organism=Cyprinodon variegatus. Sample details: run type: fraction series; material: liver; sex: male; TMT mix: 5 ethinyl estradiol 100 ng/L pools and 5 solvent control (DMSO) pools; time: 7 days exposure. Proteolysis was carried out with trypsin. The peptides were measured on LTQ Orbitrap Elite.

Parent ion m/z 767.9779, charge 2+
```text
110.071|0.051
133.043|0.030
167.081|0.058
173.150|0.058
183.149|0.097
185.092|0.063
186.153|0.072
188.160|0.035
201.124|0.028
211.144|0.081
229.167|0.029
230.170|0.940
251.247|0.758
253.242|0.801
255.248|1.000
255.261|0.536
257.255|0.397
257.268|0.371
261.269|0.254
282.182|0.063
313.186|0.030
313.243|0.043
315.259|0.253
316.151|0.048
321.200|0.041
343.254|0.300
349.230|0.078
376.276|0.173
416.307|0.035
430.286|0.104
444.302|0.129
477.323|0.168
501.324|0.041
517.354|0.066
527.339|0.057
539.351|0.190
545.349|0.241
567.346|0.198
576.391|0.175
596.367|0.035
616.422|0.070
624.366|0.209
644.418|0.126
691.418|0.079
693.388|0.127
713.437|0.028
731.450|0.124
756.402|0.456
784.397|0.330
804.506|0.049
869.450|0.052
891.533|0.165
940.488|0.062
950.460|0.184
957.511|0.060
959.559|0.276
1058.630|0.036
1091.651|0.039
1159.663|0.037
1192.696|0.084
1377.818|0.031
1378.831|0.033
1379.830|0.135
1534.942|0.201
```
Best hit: [TMT6plex]-LTTVSLDVTK[TMT6plex] (99%)
Precursor mass error: +1.9 ppm
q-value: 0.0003
Observed mass: 1533.941 Da
Residues whose order the peaks leave open: none
Annotation: 376.276 y(1), 477.323 y(2), 576.391 y(3), 691.418 y(4), 804.506 y(5), 891.533 y(6), 1091.651 y(8), 1192.696 y(9), 343.254 b(1), 444.302 b(2), 545.349 b(3), 644.418 b(4), 731.450 b(5), 959.559 b(7), 1058.630 b(8), 527.339 b(3)-H2O, 713.437 b(5)-H2O, 315.259 a(1), 416.307 a(2), 517.354 a(3), 616.422 a(4), 1534.942 parent, 316.151 int(SLD), 230.170 whole tag